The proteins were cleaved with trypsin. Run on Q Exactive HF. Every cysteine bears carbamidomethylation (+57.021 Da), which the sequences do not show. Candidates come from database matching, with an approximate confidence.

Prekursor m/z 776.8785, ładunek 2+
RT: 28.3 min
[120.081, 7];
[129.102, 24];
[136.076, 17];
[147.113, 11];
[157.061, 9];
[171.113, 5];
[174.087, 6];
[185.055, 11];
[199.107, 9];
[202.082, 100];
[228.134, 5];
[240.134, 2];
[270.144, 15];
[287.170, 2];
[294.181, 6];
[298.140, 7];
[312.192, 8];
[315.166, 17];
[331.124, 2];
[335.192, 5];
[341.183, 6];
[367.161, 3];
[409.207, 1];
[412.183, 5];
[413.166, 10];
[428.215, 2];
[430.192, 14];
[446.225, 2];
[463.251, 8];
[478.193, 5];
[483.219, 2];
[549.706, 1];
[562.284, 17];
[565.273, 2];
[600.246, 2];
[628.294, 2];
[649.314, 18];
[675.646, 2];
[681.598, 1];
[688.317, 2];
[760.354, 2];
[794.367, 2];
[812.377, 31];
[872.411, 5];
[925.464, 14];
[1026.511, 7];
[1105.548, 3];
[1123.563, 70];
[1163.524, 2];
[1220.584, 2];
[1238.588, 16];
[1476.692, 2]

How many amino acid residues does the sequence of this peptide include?
14 residues in total.

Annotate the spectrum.
129.102 -> y1-H2O, 136.076 -> immonium Y, 147.113 -> y1, 171.113 -> internal-PT-CO, 174.087 -> a2, 185.055 -> b2-NH3, 199.107 -> internal-PT, 202.082 -> b2, 228.134 -> internal-NL, 287.170 -> a3, 294.181 -> internal-PTI-H2O, 298.140 -> b3-NH3, 312.192 -> internal-PTI, 315.166 -> b3, 335.192 -> y3, 412.183 -> b4-H2O, 413.166 -> b4-NH3, 430.192 -> b4, 446.225 -> y4-NH3, 463.251 -> y4, 478.193 -> internal-YGEQ, 562.284 -> y10(2+), 628.294 -> b6, 649.314 -> y6, 794.367 -> y7-H2O, 812.377 -> y7, 925.464 -> y8, 1026.511 -> y9, 1105.548 -> y10-H2O, 1123.563 -> y10, 1220.584 -> y11-H2O, 1238.588 -> y11

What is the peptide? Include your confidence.
SNLDPTIYGEQTSK
Est. probability: 99%
Lower-ranked matches: nothing close